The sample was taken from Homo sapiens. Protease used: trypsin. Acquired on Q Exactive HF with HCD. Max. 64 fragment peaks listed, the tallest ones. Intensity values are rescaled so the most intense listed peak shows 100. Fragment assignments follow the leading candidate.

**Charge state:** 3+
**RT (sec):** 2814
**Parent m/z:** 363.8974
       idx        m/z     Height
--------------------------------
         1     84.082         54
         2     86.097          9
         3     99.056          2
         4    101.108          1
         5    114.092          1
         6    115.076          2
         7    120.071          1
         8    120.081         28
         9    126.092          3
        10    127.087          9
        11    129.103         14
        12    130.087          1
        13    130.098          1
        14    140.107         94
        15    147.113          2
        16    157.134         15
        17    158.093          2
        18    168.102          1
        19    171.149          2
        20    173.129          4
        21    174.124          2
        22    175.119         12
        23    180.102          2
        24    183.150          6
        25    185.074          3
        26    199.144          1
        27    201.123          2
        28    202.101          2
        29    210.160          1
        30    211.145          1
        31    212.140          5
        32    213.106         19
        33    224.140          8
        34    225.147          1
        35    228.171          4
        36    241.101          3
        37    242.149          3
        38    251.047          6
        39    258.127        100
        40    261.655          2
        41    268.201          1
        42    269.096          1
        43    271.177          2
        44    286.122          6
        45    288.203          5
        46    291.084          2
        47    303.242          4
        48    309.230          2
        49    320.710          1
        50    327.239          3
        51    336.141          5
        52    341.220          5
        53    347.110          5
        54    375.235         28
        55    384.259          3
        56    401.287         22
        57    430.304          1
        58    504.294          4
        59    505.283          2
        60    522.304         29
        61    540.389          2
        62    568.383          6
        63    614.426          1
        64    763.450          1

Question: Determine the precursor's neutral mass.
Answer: It comes to 1088.670 Da, via (m/z − 1.00728) × 3.

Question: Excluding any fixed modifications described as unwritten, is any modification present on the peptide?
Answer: Yes. The peptide carries the following: propionylation on K5.

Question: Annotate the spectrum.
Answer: 84.082 is imm K-NH3 | 86.097 is imm L/I | 101.108 is a1 | 120.081 is imm F | 158.093 is y1-NH3 | 175.119 is y1 | 210.160 is b2-H2O | 211.145 is b2-NH3 | 228.171 is b2 | 261.655 is y4²⁺ | 271.177 is y2-NH3 | 288.203 is y2 | 309.230 is b3-H2O | 327.239 is b3 | 341.220 is VGK(prop) internal | 375.235 is y3 | 384.259 is b4 | 504.294 is y4-H2O | 505.283 is y4-NH3 | 522.304 is y4 | 540.389 is a5 | 568.383 is b5 | 763.450 is y6

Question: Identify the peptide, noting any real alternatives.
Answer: KVVGK(prop)FSIR [strong, 90%]

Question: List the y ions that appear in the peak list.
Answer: y1, y2, y3, y4 and y6.

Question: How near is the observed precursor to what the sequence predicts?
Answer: That is an error of -0.2 ppm, since the calculated m/z is 363.8975.

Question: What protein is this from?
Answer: Cytosolic non-specific dipeptidase (CNDP2, Q96KP4), residues 335 to 343.

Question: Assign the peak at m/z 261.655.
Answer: The identity of the m/z 261.655 peak is y4²⁺: the last 4 residues (FSIR), charge 2+.